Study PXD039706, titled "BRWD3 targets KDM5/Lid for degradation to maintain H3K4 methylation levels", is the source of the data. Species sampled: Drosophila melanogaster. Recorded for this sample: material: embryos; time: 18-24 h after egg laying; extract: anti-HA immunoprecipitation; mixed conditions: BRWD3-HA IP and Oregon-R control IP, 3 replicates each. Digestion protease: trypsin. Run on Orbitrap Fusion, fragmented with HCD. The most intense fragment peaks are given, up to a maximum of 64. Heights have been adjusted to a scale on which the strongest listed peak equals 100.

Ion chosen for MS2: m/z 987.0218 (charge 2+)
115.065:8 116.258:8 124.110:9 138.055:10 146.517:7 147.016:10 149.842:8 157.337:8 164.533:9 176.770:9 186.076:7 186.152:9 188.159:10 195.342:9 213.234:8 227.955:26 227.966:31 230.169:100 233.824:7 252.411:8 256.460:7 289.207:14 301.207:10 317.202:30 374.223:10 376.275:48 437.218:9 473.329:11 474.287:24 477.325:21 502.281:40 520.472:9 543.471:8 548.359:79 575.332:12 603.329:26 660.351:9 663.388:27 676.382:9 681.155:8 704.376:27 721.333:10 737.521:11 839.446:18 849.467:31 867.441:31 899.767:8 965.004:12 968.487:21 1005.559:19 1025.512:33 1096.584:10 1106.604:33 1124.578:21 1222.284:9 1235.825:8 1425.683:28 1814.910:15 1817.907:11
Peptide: [+229.1629]-SGQTTYTGVWDATK[+229.1629]
Chance of being right: 0.99
PTMs: a TMT 6/10/11-plex tag on the N-terminus and a TMT 6/10/11-plex tag on K14 | Monoisotopic mass: 1972.0308 Da | Matched intensity: 67% | Bond coverage: 13 of 13 | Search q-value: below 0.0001 | Neutral mass: 1972.029 Da | Order not fixed by the main ion series: none
Explained peaks: intact tag at 230.169; y3 at 548.359; y1 at 376.275; b3 at 502.281; y8 at 1106.604; b8 at 1025.512; y5 at 849.467; b6 at 867.441; b1 at 317.202; b11 at 1425.683; y4 at 663.388; b5 at 704.376; b4 at 603.329; a3 at 474.287; y2 at 477.325; b7 at 968.487; b9 at 1124.578; y7 at 1005.559; a6 at 839.446; a1 at 289.207; a4 at 575.332; a9 at 1096.584; b2 at 374.223; a5 at 676.382